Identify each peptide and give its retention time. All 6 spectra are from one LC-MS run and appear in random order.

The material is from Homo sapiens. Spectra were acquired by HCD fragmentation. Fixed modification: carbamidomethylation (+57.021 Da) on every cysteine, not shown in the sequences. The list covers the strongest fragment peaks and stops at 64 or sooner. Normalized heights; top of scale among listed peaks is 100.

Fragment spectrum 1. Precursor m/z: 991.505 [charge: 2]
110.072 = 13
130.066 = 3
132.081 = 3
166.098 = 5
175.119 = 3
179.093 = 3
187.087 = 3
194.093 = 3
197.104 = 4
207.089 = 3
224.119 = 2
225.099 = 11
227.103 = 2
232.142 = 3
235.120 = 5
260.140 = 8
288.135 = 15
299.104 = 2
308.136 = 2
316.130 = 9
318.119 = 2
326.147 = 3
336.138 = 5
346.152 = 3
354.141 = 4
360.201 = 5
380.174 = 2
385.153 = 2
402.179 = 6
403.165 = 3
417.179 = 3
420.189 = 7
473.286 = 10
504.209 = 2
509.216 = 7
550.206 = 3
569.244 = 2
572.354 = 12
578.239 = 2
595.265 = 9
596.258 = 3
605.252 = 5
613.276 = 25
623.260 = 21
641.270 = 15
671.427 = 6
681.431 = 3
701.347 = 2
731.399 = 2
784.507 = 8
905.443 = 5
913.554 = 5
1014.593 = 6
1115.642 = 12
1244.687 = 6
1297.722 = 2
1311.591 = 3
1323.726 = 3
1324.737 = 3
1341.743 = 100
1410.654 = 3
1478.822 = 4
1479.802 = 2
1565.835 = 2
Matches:
- TWESHPETTELVVLQGR | near certain, 99%
Fragment ions:
110.072: immonium H
175.119: y1+
197.104: int(SH-CO)
207.089: int(SH-H2O)
225.099: int(SH)
227.103: int(PE)
232.142: y2+
235.120: int(HP)
260.140: a2+
288.135: b2+
316.130: int(WE)
354.141: int(ESH)
360.201: y3+
385.153: int(WES-H2O)
403.165: int(WES)
417.179: b3+
473.286: y4+
504.209: b4+
572.354: y5+
613.276: a5+
623.260: b5-H2O+
641.270: b5+
671.427: y6+
784.507: y7+
913.554: y8+
1014.593: y9+
1115.642: y10+
1244.687: y11+
1311.591: b11+
1323.726: y12-H2O+
1324.737: y12-H2O+ M+1
1341.743: y12+
1410.654: b12+
1565.835: y14+
Retention time: 52.3 min

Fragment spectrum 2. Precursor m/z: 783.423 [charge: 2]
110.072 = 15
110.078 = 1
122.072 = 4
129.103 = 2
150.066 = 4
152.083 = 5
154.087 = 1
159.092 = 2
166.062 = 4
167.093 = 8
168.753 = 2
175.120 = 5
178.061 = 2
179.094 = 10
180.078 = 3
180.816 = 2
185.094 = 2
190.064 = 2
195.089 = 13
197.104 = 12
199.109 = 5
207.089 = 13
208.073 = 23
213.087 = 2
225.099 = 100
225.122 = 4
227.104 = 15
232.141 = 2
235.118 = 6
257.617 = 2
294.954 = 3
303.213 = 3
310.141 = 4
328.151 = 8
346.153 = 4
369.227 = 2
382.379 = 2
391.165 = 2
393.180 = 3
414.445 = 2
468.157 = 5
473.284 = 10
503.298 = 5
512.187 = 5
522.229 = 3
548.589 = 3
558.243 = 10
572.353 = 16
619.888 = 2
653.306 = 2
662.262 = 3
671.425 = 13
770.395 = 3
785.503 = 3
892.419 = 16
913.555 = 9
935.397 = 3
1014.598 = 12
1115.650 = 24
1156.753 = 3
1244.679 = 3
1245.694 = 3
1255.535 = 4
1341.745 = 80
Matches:
- SHPETTELVVLQGR | near certain, 99%
Fragment ions:
110.072: immonium H
175.120: y1+
197.104: a2+
199.109: int(PE-CO)
207.089: b2-H2O+
225.099: b2+
227.104: int(PE)
232.141: y2+
235.118: int(HP)
310.141: int(PET-H2O)
328.151: int(PET)
473.284: y4+
558.243: int(PETTE)
572.353: y5+
671.425: y6+
913.555: y8+
1014.598: y9+
1115.650: y10+
1244.679: y11+
1341.745: y12+
Retention time: 47.0 min

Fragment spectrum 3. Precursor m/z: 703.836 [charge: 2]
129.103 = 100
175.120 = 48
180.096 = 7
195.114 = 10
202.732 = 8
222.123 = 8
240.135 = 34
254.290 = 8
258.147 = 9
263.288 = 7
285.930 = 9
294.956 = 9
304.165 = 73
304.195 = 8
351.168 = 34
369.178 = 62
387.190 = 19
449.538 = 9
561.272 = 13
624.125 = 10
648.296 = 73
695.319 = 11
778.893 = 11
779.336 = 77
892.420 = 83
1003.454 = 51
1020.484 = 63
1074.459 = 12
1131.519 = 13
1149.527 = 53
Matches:
- [Acetyl]-SKEQLMSQEER | near certain, 99%
Fragment ions:
175.120: y1+
240.135: b2-H2O+
258.147: b2+
304.165: y2+
369.178: b3-H2O+
387.190: b3+
561.272: y4+
648.296: y5+
695.319: parent-NH3++
779.336: y6+
892.420: y7+
1003.454: y8-NH3+
1020.484: y8+
1131.519: y9-H2O+
1149.527: y9+
Retention time: 34.2 min

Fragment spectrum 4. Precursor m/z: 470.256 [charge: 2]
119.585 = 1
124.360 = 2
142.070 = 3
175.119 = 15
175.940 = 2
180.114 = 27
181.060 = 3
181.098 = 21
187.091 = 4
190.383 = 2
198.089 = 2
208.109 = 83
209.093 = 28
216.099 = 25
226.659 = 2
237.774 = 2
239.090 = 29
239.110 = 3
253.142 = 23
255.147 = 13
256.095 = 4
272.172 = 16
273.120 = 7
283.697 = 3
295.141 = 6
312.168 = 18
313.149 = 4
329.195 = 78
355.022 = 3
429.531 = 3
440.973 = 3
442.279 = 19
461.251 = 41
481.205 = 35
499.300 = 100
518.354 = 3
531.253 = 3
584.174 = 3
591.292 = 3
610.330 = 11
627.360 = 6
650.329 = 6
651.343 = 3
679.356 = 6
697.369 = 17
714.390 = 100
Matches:
- QPSQGLGPR | near certain, 99%
Fragment ions:
175.119: y1+
198.089: int(SQ-H2O)
208.109: b2-H2O+
209.093: b2-NH3+
216.099: int(SQ)
255.147: y2-NH3+
272.172: y2+
273.120: int(SQG)
295.141: b3-H2O+
312.168: y3-NH3+
313.149: b3+
329.195: y3+
442.279: y4+
461.251: parent-H2O++
481.205: b5-NH3+
499.300: y5+
610.330: y6-NH3+
627.360: y6+
650.329: b7-H2O+
697.369: y7-NH3+
714.390: y7+
Retention time: 26.8 min

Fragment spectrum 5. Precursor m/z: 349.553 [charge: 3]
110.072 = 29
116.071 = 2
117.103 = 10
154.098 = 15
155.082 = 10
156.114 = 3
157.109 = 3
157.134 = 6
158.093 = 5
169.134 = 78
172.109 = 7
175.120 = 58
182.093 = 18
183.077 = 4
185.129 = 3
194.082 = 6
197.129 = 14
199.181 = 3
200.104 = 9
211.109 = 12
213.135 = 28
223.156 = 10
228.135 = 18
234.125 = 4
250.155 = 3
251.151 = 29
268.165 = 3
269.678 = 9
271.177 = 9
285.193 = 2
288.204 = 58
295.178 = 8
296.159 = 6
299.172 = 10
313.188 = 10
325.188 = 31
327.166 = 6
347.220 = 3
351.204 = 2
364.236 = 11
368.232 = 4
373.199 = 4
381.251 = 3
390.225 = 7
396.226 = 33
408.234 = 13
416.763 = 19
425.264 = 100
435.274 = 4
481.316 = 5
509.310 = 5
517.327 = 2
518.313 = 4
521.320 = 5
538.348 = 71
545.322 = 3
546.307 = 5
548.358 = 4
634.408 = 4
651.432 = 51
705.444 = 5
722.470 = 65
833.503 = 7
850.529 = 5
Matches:
- PVQALLHLR | very likely, 90%
Fragment ions:
110.072: immonium H
157.109: y1-H2O+
157.134: int(AL-CO)
158.093: y1-NH3+
169.134: a2+
172.109: int(QA-CO)
175.120: y1+
185.129: int(AL)
197.129: b2+
200.104: int(QA)
213.135: y3++
223.156: int(LH-CO)
228.135: int(VQ)
251.151: int(LH)
269.678: y4++
271.177: y2-NH3+
288.204: y2+
299.172: int(VQA)
313.188: int(QAL)
325.188: b3+
364.236: int(LLH)
368.232: a4+
396.226: b4+
408.234: y3-NH3+
425.264: y3+
435.274: int(ALLH)
481.316: a5+
509.310: b5+
521.320: y4-NH3+
538.348: y4+
634.408: y5-NH3+
651.432: y5+
705.444: y6-NH3+
722.470: y6+
833.503: y7-NH3+
850.529: y7+
Retention time: 58.3 min

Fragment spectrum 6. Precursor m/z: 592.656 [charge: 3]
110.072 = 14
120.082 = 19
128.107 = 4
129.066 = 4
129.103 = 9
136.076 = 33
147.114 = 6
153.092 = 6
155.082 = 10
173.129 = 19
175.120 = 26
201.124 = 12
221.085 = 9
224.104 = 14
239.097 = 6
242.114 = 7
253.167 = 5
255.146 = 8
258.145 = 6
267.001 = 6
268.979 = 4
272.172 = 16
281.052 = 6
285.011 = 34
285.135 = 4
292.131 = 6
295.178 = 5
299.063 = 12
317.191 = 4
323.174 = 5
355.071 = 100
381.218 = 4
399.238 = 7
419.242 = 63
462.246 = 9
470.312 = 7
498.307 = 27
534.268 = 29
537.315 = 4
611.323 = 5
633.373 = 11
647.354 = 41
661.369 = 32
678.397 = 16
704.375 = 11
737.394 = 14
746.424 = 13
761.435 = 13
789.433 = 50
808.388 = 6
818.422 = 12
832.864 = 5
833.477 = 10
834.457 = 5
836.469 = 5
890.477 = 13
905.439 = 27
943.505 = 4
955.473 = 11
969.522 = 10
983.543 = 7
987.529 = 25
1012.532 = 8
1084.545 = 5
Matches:
- IREVYQPGSVLDFPR | near certain, 99%
Fragment ions:
120.082: immonium F
136.076: immonium Y
155.082: int(PG)
175.120: y1+
224.104: int(PGS-H2O)
242.114: int(PGS)
253.167: b2-NH3+
255.146: y2-NH3+
272.172: y2+
292.131: int(YQ)
399.238: b3+
419.242: y3+
470.312: a4+
498.307: b4+
534.268: y4+
633.373: a5+
647.354: y5+
661.369: b5+
746.424: y6+
761.435: a6+
789.433: b6+
890.477: y8+
943.505: b8+
969.522: y9-H2O+
987.529: y9+
1012.532: b9-H2O+
Retention time: 56.4 min